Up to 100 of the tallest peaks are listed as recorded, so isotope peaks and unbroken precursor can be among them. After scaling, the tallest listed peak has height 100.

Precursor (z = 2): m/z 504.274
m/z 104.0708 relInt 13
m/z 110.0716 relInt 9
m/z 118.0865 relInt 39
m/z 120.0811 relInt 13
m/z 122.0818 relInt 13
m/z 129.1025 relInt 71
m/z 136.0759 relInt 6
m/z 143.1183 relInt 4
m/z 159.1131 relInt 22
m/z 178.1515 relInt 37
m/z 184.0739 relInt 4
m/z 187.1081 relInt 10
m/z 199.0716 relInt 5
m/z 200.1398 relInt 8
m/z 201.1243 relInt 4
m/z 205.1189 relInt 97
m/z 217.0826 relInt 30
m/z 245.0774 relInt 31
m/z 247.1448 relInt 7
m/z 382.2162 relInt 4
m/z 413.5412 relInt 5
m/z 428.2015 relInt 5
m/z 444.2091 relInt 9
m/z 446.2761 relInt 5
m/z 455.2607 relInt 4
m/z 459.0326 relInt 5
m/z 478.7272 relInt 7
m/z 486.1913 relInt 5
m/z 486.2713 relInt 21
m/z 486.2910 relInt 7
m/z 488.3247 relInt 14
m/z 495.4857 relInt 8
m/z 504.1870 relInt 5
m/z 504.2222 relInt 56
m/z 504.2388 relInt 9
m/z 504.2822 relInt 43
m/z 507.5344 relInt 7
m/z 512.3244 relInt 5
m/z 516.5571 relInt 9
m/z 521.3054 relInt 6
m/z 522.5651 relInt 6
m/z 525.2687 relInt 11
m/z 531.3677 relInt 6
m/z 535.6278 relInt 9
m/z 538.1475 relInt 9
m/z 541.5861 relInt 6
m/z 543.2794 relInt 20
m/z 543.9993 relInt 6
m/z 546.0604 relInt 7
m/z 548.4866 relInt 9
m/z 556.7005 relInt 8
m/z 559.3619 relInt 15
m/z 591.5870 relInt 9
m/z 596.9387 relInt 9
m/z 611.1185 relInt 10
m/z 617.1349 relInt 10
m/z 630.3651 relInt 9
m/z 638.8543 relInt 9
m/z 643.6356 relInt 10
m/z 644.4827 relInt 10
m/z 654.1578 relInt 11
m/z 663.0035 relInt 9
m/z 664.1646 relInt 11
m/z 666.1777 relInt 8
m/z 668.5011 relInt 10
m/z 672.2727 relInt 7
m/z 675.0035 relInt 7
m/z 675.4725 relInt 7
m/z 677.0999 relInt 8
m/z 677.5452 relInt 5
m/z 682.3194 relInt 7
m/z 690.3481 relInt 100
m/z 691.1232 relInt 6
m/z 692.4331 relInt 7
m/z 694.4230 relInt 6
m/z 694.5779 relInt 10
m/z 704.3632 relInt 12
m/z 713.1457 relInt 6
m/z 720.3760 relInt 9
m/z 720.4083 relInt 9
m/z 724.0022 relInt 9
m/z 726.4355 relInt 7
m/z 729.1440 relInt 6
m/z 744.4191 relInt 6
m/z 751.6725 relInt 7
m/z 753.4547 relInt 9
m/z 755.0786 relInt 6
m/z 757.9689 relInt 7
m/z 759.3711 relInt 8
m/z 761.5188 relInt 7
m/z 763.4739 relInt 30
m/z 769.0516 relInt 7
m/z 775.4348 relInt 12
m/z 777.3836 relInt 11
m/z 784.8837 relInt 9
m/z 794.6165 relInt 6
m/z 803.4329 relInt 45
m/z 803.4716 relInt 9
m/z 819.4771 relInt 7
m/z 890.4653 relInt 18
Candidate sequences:
  DEAKVFISV (secure)
Protein match: Grainyhead-like protein 1 homolog (GRHL1, Q9NZI5) | Species: Homo sapiens | Residues whose order the peaks leave open: D1-E2
Fragment annotation: y1 = 118.0865 | immonium F = 120.0811 | y2-H2O = 187.1081 | y2 = 205.1189 | a2 = 217.0826 | b2 = 245.0774 | b4 = 444.2091 | internal AKVF = 446.2761 | internal KVFI = 488.3247 | b5-H2O = 525.2687 | b5 = 543.2794 | b6 = 690.3481 | y6 = 692.4331 | y7 = 763.4739 | a7 = 775.4348 | b7 = 803.4329 | b8 = 890.4653

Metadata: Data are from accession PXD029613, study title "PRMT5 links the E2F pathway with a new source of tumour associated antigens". Sample: Homo sapiens. Sample details: strain: HCT116; material: colon cancer cells. Sample preparation did not include digestion with a protease. The mass spectrometer was Orbitrap Fusion Lumos.